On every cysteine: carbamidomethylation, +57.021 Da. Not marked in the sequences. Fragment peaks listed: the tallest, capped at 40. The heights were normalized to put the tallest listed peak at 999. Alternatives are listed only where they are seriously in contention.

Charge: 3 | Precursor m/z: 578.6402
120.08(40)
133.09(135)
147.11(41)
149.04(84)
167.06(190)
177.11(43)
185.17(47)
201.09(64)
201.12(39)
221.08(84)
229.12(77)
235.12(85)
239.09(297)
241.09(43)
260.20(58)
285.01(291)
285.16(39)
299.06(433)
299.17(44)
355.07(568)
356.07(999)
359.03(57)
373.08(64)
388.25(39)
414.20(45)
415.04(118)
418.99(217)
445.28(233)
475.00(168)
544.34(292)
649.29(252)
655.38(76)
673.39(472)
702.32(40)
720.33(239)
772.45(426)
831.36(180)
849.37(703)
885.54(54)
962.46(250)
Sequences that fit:
1. HPEDVAAEIVEVGGAIK (confidence 99%)
Molecular formula: C76H124N20O26
Calculated mass: 1732.8996 Da
Precursor error: -0.5 ppm
Bonds covered: 11 of 16
Protein: DUF4861 domain-containing protein (Fjoh_3122, A5FF84)
Location: 215-231
Taxon: Flavobacterium johnsoniae
Stretches of unproven order: H1-P2, E3-A6, G14-A15
Peak labels:
* 147.11 = y1
* 201.09 = internal AE
* 201.12 = internal VE-CO
* 229.12 = internal VE
* 235.12 = b2
* 260.20 = y2
* 285.16 = internal VGGA
* 299.17 = internal GGAI
* 388.25 = y4
* 445.28 = y5
* 544.34 = y6
* 649.29 = b6
* 655.38 = y7-H2O
* 673.39 = y7
* 702.32 = b7-H2O
* 720.33 = b7
* 772.45 = y8
* 831.36 = b8-H2O
* 849.37 = b8
* 885.54 = y9
* 962.46 = b9

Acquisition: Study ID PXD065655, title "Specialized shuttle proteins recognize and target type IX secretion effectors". The sample comes from Flavobacterium johnsoniae. The sample: strain: CJ1827 (streptomycin-resistant derivative of ATCC 17061); material: cell lysate; medium: Casitone Yeast Extract (CYE); extract: anti-GFP co-immunoprecipitation after DSSO cross-linking. Digestion of the proteins employed trypsin. The instrument in this experiment was Q Exactive Plus. Fragment m/z values are singly charged equivalents where a charge could be assigned, and as recorded otherwise.